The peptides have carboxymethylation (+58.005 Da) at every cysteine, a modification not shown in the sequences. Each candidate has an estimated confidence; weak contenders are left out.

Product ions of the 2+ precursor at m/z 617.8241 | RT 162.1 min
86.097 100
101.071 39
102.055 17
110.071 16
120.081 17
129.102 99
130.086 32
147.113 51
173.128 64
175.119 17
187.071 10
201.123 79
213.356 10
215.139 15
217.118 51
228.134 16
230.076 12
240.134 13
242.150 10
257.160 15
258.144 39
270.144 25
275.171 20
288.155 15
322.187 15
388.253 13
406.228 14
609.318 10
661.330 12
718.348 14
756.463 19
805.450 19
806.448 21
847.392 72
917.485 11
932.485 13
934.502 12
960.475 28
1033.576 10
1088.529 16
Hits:
1) RN(deam)EFLGELQK (fairly high)
Modifications: deamidation on N2 | Chemical formula: C54H87N15O18 | Calculated monoisotopic mass: 1233.6354 Da | Error: -1.4 ppm | Explained intensity: 56% | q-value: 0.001
Fragment matches: 86.097: L/I immonium, 101.071: Q immonium, 102.055: E immonium, 120.081: F immonium, 129.102: y1-H2O, 130.086: y1-NH3, 147.113: y1, 257.160: y2-H2O, 258.144: y2-NH3, 275.171: y2, 388.253: y3, 609.318: prec-NH3 2+, 661.330: b5, 718.348: b6, 847.392: b7, 932.485: a8, 960.475: b8, 1088.529: b9

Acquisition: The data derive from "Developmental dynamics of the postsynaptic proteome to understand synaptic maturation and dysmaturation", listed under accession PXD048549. Species in the dataset: Callithrix jacchus and Mus musculus. Recorded for this sample: health: normal; time: adult; extract: postsynaptic density fraction. Protein cleavage by trypsin. Instrument and fragmentation method: Q Exactive HF-X, HCD.